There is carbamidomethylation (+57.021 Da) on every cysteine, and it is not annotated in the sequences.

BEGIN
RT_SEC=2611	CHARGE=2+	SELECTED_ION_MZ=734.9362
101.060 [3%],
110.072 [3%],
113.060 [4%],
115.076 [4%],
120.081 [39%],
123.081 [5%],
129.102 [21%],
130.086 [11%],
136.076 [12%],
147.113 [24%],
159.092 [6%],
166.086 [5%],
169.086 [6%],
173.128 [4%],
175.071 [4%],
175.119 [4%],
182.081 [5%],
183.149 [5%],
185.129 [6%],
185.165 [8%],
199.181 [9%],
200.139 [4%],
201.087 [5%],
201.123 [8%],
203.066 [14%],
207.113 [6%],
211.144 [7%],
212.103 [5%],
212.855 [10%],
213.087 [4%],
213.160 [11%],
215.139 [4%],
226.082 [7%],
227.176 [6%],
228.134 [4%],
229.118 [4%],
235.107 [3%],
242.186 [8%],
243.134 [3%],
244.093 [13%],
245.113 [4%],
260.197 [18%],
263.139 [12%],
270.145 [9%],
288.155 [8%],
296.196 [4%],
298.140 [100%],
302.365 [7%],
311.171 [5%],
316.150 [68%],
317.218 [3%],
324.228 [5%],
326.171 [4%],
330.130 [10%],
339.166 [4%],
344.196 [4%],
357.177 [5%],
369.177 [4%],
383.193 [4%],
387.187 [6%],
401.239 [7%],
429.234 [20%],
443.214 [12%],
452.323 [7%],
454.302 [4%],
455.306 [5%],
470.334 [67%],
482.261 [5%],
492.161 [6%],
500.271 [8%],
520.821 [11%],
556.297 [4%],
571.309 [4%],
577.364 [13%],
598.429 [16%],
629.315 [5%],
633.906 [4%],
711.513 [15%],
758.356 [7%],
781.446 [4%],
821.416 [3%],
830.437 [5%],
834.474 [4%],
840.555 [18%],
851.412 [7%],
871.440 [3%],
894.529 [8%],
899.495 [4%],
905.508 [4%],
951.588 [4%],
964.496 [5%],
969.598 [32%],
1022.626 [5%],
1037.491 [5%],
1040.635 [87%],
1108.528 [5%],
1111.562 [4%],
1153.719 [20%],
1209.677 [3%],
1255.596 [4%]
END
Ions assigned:
129.102,y1-H2O
130.086,y1-NH3
147.113,y1
173.128,internal SL-CO
175.071,a2
183.149,internal PI-CO
185.129,internal IA
199.181,internal LI-CO
201.087,internal AE
201.123,internal SL
203.066,b2
211.144,internal PI
215.139,internal EL-CO
227.176,internal LI
242.186,y2-H2O
243.134,internal EL
260.197,y2
288.155,a3
298.140,b3-H2O
316.150,b3
324.228,internal PIL
330.130,internal AEE
401.239,a4
429.234,b4
443.214,internal IAEE
452.323,y4-H2O
470.334,y4
482.261,b5-H2O
500.271,b5
520.821,y9++
577.364,y10++
598.429,y5
629.315,b6
633.906,y11++
711.513,y6
758.356,b7
840.555,y7
871.440,b8
951.588,y8-H2O
969.598,y8
1022.626,y9-H2O
1040.635,y9
1153.719,y10
1209.677,b11
Suggested sequence: DSLIAEELKPILK 65%; else DSLIAEELKPLLK 35%
Precursor neutral mass: 1467.858 Da

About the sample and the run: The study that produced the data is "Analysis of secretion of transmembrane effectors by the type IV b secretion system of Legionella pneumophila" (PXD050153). The sample analysed here came from Legionella pneumophila. The study asks how transmembrane-domain effectors of Legionella pneumophila are secreted by the type IVb (Dot/Icm) secretion system. Bacterial crude membranes were separated on a sucrose density gradient into 12 fractions, and fractions were analysed by in-gel digestion and LC-MS/MS to profile effector localisation. Some inner membrane samples were urea-extracted before analysis. Proteins were digested with trypsin. Setup: Q Exactive, HCD.